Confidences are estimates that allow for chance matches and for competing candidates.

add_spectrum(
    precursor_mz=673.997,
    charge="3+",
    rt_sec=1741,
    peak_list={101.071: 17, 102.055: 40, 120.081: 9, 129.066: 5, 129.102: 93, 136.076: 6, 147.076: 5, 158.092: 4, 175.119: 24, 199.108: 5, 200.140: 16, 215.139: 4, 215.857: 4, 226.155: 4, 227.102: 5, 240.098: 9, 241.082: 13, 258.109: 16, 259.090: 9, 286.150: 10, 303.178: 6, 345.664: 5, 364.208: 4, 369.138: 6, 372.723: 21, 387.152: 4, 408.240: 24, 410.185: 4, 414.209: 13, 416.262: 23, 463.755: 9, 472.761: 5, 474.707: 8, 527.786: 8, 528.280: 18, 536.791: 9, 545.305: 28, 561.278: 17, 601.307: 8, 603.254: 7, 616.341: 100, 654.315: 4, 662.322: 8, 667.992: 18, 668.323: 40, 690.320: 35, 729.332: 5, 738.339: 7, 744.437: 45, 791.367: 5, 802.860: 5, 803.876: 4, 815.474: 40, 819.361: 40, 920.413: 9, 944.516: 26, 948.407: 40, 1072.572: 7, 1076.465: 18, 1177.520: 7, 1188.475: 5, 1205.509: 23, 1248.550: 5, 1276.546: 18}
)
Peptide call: REQFEEEQEAKAELQR
Estimated probability: 99%
Other possibilities: none close
Mods: none | Calculated monoisotopic mass: 2018.9657 Da | Share of listed intensity explained: 87% | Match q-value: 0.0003 | Order not fixed by the main ion series: R1-E2
Peaks accounted for:
175.12	y1
303.18	y2
416.26	y3
545.31	y4
616.34	y5
744.44	y6
372.72	y6(2+)
815.47	y7
408.24	y7(2+)
944.52	y8
472.76	y8(2+)
1072.57	y9
536.79	y9(2+)
601.31	y10(2+)
286.15	b2
414.21	b3
561.28	b4
690.32	b5
345.66	b5(2+)
819.36	b6
410.19	b6(2+)
948.41	b7
474.71	b7(2+)
1076.47	b8
1205.51	b9
603.25	b9(2+)
1276.55	b10
738.34	b12(2+)
802.86	b13(2+)
158.09	y1-NH3
528.28	y4-NH3
364.21	y6-NH3(2+)
463.76	y8-H2O(2+)
527.79	y9-H2O(2+)
1188.48	b9-NH3
729.33	b12-H2O(2+)
662.32	a5
791.37	a6
920.41	a7
1177.52	a9
1248.55	a10
667.99	p-H2O(3+)
668.32	p-NH3(3+)
200.14	int(AK)
240.10	int(EQ-H2O)
241.08	int(EE-H2O)
258.11	int(EQ)
259.09	int(EE)
369.14	int(EEQ-H2O)
387.15	int(EEQ)
101.07	immonium Q
102.06	immonium E
120.08	immonium F

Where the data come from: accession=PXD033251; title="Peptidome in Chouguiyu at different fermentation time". Origin (species): Siniperca chuatsi. Sample conditions: material: fermented fish (Chouguiyu); treatment: spontaneous fermentation; time: 8 days fermentation; extract: peptide extract (0.01 M HCl, ethanol deproteinised). The spectra come from peptides that were not subjected to protease digestion. Instrument: Q Exactive HF, HCD.